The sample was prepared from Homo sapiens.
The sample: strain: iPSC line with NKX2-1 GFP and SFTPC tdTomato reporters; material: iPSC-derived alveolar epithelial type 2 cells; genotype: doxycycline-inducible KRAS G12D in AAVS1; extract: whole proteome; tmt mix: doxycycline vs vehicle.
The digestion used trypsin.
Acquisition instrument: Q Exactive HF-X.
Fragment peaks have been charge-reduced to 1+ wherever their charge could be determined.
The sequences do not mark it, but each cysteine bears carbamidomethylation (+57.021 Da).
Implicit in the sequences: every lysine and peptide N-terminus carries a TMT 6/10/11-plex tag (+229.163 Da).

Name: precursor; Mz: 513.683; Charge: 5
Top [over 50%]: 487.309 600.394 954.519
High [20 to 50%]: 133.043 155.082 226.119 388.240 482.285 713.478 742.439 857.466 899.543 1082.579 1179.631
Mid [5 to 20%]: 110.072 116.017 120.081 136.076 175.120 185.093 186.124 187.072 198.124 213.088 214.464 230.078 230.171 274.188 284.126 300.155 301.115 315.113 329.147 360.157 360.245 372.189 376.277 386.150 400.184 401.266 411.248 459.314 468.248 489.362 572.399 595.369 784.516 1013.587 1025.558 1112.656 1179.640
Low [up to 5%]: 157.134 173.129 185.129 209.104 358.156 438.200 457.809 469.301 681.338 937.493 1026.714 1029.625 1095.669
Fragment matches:
b4	600.394
y8	954.519
b3	487.309
b5	713.478
int PG	155.082
y6	742.439
b2	388.240
C(cam) immonium	133.043
y4	482.285
int PGA	226.119
y11	1179.631
y7	857.466
y10	1082.579
b7	899.543
int PD	213.088
int DN	230.078
a3	459.314
y1	175.120
b8	1013.587
int CPG	315.113
y5	595.369
int ADN	301.115
F immonium	120.081
tag ion	230.171
b6	784.516
int PDF	360.157
y3	411.248
b9	1112.656
H immonium	110.072
int ADNV	400.184
a4	572.399
int DNV	329.147
y2	274.188
y9	1025.558
a2	360.245
int CPGA	386.150
int AD	187.072
int PD-CO	185.093
int LAD	300.155
int APD	284.126
int LA-CO	157.134
int PDFLAH	681.338
int AH	209.104
b3-H2O	469.301
int PGAPD	438.200
int LA	185.129
y8-NH3	937.493
Proposed sequence: GTVLLADNVICPGAPDFLAHVR, high
Monoisotopic mass: 2563.3784 Da | Intensity explained: 90% | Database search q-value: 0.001 | Protein match: Catechol O-methyltransferase (COMT, P21964) | Position in protein: 213-234 | Neutral mass: 2563.379 Da | Order taken from the database: G1-T2, I10-C11